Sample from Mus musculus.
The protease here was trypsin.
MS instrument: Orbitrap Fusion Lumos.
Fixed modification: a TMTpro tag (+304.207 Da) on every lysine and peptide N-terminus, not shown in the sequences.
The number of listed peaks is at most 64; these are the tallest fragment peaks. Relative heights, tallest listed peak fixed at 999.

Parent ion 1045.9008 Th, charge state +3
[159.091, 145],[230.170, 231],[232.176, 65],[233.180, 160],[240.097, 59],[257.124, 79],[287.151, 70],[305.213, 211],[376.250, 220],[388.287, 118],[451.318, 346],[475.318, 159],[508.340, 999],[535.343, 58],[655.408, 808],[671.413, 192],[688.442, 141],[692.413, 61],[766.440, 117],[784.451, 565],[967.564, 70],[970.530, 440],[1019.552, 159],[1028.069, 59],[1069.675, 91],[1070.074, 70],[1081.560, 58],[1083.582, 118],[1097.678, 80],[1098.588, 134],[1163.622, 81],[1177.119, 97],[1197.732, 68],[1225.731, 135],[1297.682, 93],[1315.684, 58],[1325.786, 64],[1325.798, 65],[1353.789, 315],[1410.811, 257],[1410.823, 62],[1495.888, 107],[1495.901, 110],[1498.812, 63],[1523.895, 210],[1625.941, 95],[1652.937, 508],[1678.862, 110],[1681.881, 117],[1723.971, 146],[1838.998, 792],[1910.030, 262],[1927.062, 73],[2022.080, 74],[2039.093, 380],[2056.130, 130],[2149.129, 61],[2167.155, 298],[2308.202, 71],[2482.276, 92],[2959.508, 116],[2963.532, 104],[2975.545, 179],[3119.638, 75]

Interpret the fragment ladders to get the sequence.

The precursor has m/z 1045.9008 and charge 3+, which gives a neutral mass of 3134.681 Da.

y series, C-terminal end first, starting from the mass of water plus a proton (19.018):
y1 451.318: +432.300 = K(+304.21)
y2 508.340: +57.022 = G
y3 655.408: +147.068 = F
y4 784.451: +129.043 = E
y5 970.530: +186.079 = W
y6 1098.588: +128.058 = Q
y8 1297.682: +199.094 = maybe A + Q; order not shown
Mass difference, last y ion to MH+: 1838.01 = a gap (residues unknown)

b series from the N-terminal end, starting value H+ (1.007):
b1 376.250: +375.243 = A with the terminal +304.21
b2 475.318: +99.068 = V
b4 688.442: +213.124 = maybe G + R, or N + V; order not shown
b(n) 1097.678: +409.236 = a gap (residues unknown)
b(n) 1225.731: +128.053 = maybe Q, or A + G; order not shown
b(n) 1353.789: +128.058 = Q
b(n) 1410.811: +57.022 = G
b(n) 1523.895: +113.084 = L/I
b(n) 1652.937: +129.042 = E
b(n) 1723.971: +71.034 = A
b(n) 1838.998: +115.027 = D
b(n) 1910.030: +71.032 = A

Given the precursor mass, the b ion at 1910.030 and the y ion at 1098.588 break bonds that are 128.08 apart: Q

Reading, N- to C-terminus: AV{213.124}{409.236}{128.053}QGLEADAQQWEFGK (unresolved stretches are given as masses). L = Leu or Ile.

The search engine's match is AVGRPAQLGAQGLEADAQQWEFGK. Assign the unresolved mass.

213.124: GR, 213.123 by calculation
409.236: PAQL, 409.233 by calculation
128.053: GA, 128.059 by calculation
Whole peptide: calculated 3134.676 Da, measured 3134.681.

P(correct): 99%
Matched peaks: [(451.318, "y1+"), (508.340, "y2+"), (655.408, "y3+"), (784.451, "y4+"), (970.530, "y5+"), (1098.588, "y6+"), (1297.682, "y8+"), (376.250, "b1+"), (475.318, "b2+"), (688.442, "b4+"), (1097.678, "b8+"), (1225.731, "b10+"), (1353.789, "b11+"), (1410.811, "b12+"), (1523.895, "b13+"), (1652.937, "b14+"), (1723.971, "b15+"), (1838.998, "b16+"), (1910.030, "b17+"), (1019.552, "b18++"), (1083.582, "b19++"), (766.440, "y4-H2O+"), (1081.560, "y6-NH3+"), (671.413, "b4-NH3+"), (967.564, "b7-NH3+"), (2149.129, "b19-NH3+"), (1069.675, "a8+"), (1197.732, "a10+"), (1325.798, "a11+"), (1495.901, "a13+"), (257.124, "int(QQ)"), (159.091, "immonium W"), (305.213, "whole tag")]